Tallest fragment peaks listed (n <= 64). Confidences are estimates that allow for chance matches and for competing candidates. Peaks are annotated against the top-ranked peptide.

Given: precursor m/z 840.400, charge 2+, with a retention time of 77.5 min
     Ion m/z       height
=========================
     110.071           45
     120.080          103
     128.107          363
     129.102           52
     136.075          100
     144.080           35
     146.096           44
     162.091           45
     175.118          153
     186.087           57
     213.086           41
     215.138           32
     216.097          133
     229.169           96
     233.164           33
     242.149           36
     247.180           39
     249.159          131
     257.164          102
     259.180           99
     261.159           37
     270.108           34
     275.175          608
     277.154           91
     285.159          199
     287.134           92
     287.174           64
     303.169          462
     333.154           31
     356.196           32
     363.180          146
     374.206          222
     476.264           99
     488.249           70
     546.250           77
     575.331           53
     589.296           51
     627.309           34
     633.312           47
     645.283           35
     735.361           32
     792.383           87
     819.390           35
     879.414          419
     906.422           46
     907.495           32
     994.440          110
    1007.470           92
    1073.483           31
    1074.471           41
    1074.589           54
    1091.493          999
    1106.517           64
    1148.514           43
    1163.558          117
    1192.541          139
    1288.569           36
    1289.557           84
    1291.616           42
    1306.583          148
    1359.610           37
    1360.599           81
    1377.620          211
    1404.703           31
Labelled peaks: {"175.118": "y(1)+", "363.180": "y(3)+", "476.264": "y(4)+", "575.331": "y(5)+", "735.361": "y(6)+", "792.383": "y(7)+", "879.414": "y(8)+", "994.440": "y(9)+", "1091.493": "y(10)+", "546.250": "y(10)++", "1192.541": "y(11)+", "1306.583": "y(12)+", "1377.620": "y(13)+", "303.169": "b(2)+", "374.206": "b(3)+", "488.249": "b(4)+", "589.296": "b(5)+", "1073.483": "y(10)-H2O+", "1074.471": "y(10)-NH3+", "1288.569": "y(12)-H2O+", "1289.557": "y(12)-NH3+", "645.283": "y(12)-NH3++", "1359.610": "y(13)-H2O+", "1360.599": "y(13)-NH3+", "285.159": "b(2)-H2O+", "356.196": "b(3)-H2O+", "128.107": "a(1)+", "275.175": "a(2)+", "186.087": "internal AN", "213.086": "internal PD", "216.097": "internal NT", "287.134": "internal ANT", "333.154": "internal FAN", "120.080": "imm F"}
Peptide call: [Acetyl]-IFANTPDSGC[Carbamidomethyl]VLGMR - very strong
Modifications: acetylation on the N-terminus and carbamidomethylation on C10
Molecular formula: C71H114N20O23S2
Calculated monoisotopic mass: 1678.7807 Da
Intensity explained: 76%
Backbone bonds with an ion: 12 of 14
From protein: ATP-dependent 6-phosphofructokinase, muscle type (PFKM, P08237)
Protein positions: 700-714
Organism: Homo sapiens
Order not fixed by the main ion series: I1-F2, G13-M14

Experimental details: The material is from Homo sapiens. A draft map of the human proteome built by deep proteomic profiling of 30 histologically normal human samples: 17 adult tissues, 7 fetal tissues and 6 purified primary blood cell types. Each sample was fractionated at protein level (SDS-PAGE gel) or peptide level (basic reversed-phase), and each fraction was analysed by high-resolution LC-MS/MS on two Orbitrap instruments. Recorded for this sample: clinical group: histologically normal; time: adult; material: heart; extract: SDS-PAGE gel protein fractionation; method: gel fractionation, LTQ Orbitrap Elite; fraction: 09. Peptides were produced with trypsin as the protease. The data were collected using HCD fragmentation.